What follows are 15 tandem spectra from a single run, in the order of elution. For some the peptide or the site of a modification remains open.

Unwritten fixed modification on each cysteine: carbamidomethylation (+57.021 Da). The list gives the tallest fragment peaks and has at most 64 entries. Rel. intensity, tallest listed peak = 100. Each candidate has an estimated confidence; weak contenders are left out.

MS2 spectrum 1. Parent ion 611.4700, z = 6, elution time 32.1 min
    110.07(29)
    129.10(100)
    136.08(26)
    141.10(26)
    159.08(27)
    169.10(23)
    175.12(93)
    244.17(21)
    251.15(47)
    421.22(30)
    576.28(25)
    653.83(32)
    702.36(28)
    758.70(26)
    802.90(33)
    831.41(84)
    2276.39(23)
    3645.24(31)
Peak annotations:
175.12  y1
653.83  y13++
702.36  y14++
831.41  y18++
169.10  b2
141.10  a2
159.08  internal AS
251.15  internal HL
110.07  imm. H
Matches:
  APPQTHLPSGASSGTGSASATHGGGSPPGTRGPGASVHDR selected as M+2	0.60
  another sequence or form	0.40

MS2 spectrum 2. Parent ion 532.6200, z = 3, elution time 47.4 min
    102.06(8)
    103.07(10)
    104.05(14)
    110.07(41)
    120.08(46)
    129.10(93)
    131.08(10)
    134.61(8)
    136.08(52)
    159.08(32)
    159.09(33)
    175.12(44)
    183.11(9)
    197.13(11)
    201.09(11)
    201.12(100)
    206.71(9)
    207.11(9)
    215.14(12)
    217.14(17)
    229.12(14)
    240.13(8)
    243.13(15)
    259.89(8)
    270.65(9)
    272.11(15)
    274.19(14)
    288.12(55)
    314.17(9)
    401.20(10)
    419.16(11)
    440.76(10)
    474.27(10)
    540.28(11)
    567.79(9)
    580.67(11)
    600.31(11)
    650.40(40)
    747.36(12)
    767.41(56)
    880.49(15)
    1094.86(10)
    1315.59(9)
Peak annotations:
175.12  y1
274.19  y2
540.28  y4
270.65  y4++
767.41  y7
880.49  y8
440.76  y8++
229.12  b2
201.12  a2
102.06  imm. E
110.07  imm. H
159.09  imm. W
Matches:
  DLGWDKIGGLHEVR selected as M+1	0.80
  another sequence or form	0.20

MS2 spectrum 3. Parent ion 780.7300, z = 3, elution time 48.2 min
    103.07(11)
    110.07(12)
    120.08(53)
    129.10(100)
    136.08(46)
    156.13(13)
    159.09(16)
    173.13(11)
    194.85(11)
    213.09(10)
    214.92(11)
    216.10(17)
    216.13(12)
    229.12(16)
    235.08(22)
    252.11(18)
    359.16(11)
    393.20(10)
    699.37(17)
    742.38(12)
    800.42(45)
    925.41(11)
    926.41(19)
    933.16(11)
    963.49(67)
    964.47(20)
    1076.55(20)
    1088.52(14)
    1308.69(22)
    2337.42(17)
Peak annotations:
699.37  y6
800.42  y7
963.49  y8
1076.55  y9
129.10  y1-H2O
1088.52  b20-NH3++
216.10  internal SGA
252.11  internal NH
110.07  imm. H
120.08  imm. F
136.08  imm. Y
159.09  imm. W
Matches:
  VKSGAWDESGVFIYTTSNHIK selected as M+1	0.60
  another sequence or form	0.40

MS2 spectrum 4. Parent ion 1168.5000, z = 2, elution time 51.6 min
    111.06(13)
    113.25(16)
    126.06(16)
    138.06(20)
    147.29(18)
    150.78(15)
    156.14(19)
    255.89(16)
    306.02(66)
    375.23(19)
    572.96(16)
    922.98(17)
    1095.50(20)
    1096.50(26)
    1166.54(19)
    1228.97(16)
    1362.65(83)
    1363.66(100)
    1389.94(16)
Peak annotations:
375.23  y3
1095.50  y10
1166.54  y11
1362.65  y13
1096.50  y10 isotope
1363.66  y13 isotope
Matches:
  CGGDGTTCYPVAGTFDANDLSR selected as M+2	0.60
  another sequence or form	0.40

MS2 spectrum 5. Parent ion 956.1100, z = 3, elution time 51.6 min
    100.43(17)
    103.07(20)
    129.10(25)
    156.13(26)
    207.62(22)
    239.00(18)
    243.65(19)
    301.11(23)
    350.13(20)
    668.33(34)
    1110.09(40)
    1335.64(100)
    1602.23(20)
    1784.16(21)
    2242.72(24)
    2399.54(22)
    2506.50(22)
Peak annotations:
1335.64  y12
668.33  y12++
301.11  b3
129.10  y1-H2O
Matches:
  ENGVCCLDQGINGLPEFEEGSKTSPK selected as M+1	0.40
  ENGVCCLDQGIN[Deamidated]GLPEFEEGSKTSPK	0.15
  another sequence or form	0.45
Deamidation and a 13C precursor both add about 1 Da.

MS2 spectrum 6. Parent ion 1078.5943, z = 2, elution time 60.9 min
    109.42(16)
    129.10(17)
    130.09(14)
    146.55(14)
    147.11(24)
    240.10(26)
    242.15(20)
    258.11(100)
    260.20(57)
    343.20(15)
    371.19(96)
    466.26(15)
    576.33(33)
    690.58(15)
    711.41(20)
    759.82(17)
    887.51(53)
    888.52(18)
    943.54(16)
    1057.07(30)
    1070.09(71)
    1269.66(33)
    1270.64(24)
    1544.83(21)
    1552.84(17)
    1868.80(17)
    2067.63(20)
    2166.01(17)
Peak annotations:
147.11  y1
260.20  y2
576.33  y5
887.51  y8
1544.83  y13
258.11  b2
371.19  b3
711.41  b6
1269.66  b10
129.10  y1-H2O
130.09  y1-NH3
240.10  b2-H2O
466.26  b4-H2O
343.20  a3
1070.09  parent-NH3++
242.15  internal LQ
Matches:
  [Acetyl]-TNLLQVCERIPTISTQLK	0.40
  another sequence or form	0.60

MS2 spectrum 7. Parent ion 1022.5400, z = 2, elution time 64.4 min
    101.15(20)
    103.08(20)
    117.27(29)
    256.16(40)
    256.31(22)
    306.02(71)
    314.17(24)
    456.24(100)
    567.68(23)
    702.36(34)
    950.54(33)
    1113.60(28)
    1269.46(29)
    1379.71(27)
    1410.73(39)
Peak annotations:
702.36  y6
1113.60  y10
256.16  b3
456.24  b5
950.54  y9-CH4SO
314.17  internal LAE
Matches:
  AALAEITEMVAQLHGTM[Oxidation]IK selected as M+1	0.60
  another sequence or form	0.40

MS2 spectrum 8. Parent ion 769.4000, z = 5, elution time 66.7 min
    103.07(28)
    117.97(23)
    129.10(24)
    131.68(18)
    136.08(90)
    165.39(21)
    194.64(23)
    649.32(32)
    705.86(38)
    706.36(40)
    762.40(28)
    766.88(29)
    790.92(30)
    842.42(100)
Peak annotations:
842.42  y14++
649.32  b12++
705.86  b13++
762.40  b14++
790.92  b15++
129.10  y1-H2O
136.08  imm. Y
706.36  b13++ isotope
Matches:
  SHQDNHPLASLPLLGYSLTIPSESENIQKDYVFK selected as M+2	0.60
  another sequence or form	0.40

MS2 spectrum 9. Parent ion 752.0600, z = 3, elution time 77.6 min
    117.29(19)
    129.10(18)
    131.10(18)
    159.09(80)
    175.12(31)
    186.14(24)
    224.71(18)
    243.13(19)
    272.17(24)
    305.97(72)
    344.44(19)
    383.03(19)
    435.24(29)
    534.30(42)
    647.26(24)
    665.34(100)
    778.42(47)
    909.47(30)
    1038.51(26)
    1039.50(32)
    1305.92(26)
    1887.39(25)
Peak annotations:
175.12  y1
272.17  y2
435.24  y3
534.30  y4
665.34  y5
909.47  y7
1038.51  y8
243.13  internal EI
159.09  imm. W
Matches:
  AETKEIVSGWLEMLMVYPR selected as M+2	0.90
Chemical formula: C102H162N24O29S2; Theoretical neutral mass: 2251.1381 Da; Protein: Myosin phosphatase Rho-interacting protein (MPRIP, Q6WCQ1); Location: 132-150

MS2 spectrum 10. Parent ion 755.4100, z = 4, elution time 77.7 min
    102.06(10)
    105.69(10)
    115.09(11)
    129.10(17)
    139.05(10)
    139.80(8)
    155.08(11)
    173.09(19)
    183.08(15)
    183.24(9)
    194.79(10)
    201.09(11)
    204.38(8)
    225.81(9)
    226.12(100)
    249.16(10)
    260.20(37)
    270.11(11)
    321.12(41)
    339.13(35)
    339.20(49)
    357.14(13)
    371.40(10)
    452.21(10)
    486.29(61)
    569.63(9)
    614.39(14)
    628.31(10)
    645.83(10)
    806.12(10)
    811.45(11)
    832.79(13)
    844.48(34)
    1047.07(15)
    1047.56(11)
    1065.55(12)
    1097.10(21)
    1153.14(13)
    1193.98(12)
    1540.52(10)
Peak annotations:
260.20  y2
486.29  y4
614.39  y5
811.45  y14++
1047.56  y18++
1097.10  y19++
201.09  b2
129.10  y1-H2O
183.08  b2-H2O
270.11  b3-H2O
357.14  b4-H2O
102.06  a1
173.09  a2
339.20  internal LPQ
Matches:
  EASSLPQLVEMIVDHQ[Deamidated]IETGLLKPELK	0.45
  EASSLPQLVEMIVDHQIETGLLKPELK selected as M+1	0.35
  another sequence or form	0.20
Deamidation and a 13C precursor both add about 1 Da.

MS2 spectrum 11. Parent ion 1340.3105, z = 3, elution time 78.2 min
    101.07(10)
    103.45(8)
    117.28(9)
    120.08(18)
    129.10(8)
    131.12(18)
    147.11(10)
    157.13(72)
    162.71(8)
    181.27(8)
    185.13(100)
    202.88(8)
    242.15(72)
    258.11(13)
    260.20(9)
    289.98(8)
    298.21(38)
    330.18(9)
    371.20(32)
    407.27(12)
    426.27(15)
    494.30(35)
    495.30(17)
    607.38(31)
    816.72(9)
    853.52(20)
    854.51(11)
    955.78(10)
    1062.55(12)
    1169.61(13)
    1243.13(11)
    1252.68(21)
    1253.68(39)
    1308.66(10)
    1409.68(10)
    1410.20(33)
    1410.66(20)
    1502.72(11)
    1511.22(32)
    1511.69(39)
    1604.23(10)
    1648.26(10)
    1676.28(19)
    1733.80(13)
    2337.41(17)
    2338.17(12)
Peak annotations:
147.11  y1
260.20  y2
407.27  y3
494.30  y4
607.38  y5
853.52  y7
1252.68  y11
2338.17  y22
1169.61  y22++
1243.13  y23++
1308.66  y24++
1409.68  y26++
185.13  b2
298.21  b3
426.27  b4
129.10  y1-H2O
1648.26  b31-H2O++
157.13  a2
242.15  internal LQ
258.11  internal QE
371.20  internal LQE
101.07  imm. Q
120.08  imm. F
Matches:
  AILQENGCLSDSDMFSQAGLRSEAAN[Deamidated]GNLDFVLSFLK	0.70
  AILQENGCLSDSDMFSQAGLRSEAANGN[Deamidated]LDFVLSFLK	0.15
  another sequence or form	0.15
Too few site-determining ions to place the modification firmly.
Protein: Leucine-rich PPR motif-containing protein, mitochondrial (LRPPRC, P42704); Location: 493-529

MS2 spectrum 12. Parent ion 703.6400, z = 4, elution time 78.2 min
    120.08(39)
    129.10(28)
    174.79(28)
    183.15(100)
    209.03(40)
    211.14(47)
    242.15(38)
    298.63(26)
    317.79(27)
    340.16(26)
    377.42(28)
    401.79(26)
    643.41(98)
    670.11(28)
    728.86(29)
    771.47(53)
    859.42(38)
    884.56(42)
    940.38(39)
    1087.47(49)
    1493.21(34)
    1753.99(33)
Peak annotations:
643.41  y7
771.47  y8
884.56  y9
340.16  b3
940.38  b8
1087.47  b9
728.86  b12++
129.10  y1-H2O
183.15  internal IP-CO
211.14  internal IP
242.15  internal QI
120.08  imm. F
Matches:
  TTHQDEEVFKQIFIPILQGLALAAK selected as M+1	0.85
  another sequence or form	0.15
Chemical formula: C130H208N32O37; Theoretical neutral mass: 2809.5378 Da; Protein: Ubiquitin conjugation factor E4 B (UBE4B, O95155); Location: 508-532

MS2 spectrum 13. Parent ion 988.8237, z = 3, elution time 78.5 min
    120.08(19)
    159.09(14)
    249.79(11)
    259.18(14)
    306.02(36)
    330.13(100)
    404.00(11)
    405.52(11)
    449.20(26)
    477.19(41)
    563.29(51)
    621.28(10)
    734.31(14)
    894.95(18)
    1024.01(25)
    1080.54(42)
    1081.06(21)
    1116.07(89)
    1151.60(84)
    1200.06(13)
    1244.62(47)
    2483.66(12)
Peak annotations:
563.29  y4
1024.01  y17++
1080.54  y18++
1116.07  y19++
1151.60  y20++
1244.62  y21++
330.13  b3
477.19  b4
734.31  b6
449.20  a4
120.08  imm. F
159.09  imm. W
Matches:
  [Delta:H(2)C(2)]-TSDFWAALEEASRLPVKEVMDTWTR	0.40
  another sequence or form	0.60

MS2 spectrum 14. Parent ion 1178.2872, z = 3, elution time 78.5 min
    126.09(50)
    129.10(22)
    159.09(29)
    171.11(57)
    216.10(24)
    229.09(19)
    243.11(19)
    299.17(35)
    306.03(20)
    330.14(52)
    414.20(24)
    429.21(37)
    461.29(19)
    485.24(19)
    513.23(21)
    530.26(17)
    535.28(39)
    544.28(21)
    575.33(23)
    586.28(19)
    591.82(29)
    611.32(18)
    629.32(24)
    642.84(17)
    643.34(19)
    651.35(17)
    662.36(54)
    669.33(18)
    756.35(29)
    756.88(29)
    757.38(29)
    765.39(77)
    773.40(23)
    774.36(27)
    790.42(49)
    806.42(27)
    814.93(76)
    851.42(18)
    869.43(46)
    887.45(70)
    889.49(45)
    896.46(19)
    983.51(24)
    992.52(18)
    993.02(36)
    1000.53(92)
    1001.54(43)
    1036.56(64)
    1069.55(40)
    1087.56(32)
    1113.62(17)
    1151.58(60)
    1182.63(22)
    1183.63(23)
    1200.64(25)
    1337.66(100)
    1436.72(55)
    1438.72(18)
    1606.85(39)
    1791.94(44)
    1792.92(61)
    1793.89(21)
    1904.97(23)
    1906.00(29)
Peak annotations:
461.29  y3
575.33  y4
662.36  y5
790.42  y6
889.49  y7
1036.56  y8
1151.58  y9
1337.66  y10
669.33  y10++
1436.72  y11
1606.85  y13
896.46  y15++
171.11  b1
299.17  b2
414.20  b3
485.24  b4
586.28  b5
774.36  b7
887.45  b8
1000.53  b9
1087.56  b10
544.28  b10++
1200.64  b11
651.35  b12++
765.39  b14++
814.93  b15++
992.52  b19++
129.10  y1-H2O
773.40  y6-NH3
756.35  b7-H2O
869.43  b8-H2O
983.51  b9-NH3
1069.55  b10-H2O
535.28  b10-H2O++
1182.63  b11-H2O
1183.63  b11-NH3
591.82  b11-H2O++
642.84  b12-NH3++
756.88  b14-NH3++
806.42  b15-NH3++
216.10  internal TN
229.09  internal NN
243.11  internal GQG
330.14  internal TNN
429.21  internal TNNV
159.09  imm. W
643.34  b12-NH3++ isotope
757.38  b14-NH3++ isotope
993.02  b19++ isotope
Matches:
  [Acetyl]-KQDATSTIISITNNVIGQGLVWDFVQSNWKK	0.90
Chemical formula: C159H250N42O49; Theoretical neutral mass: 3531.8362 Da; Error: +1.0 ppm; Protein: Aminopeptidase N (ANPEP, P15144); Location: 856-886

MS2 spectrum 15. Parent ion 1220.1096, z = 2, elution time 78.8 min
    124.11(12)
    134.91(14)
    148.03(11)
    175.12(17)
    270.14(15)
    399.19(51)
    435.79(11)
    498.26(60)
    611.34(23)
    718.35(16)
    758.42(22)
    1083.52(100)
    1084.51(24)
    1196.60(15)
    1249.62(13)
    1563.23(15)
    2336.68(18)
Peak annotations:
175.12  y1
1083.52  y9
1196.60  y10
270.14  b3
399.19  b4
498.26  b5
611.34  b6
758.42  b7
Matches:
  [Delta:H(2)C(2)]-SGVEVLFNELEIPVEEYSFGR	0.40
  another sequence or form	0.60

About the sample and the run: The sample was taken from Homo sapiens. Recorded for this sample: run type: fraction series; material: kidney cortex biopsy, pooled; fraction: gel slice 06. Enzyme: trypsin. For these measurements the instrument was Q Exactive HF.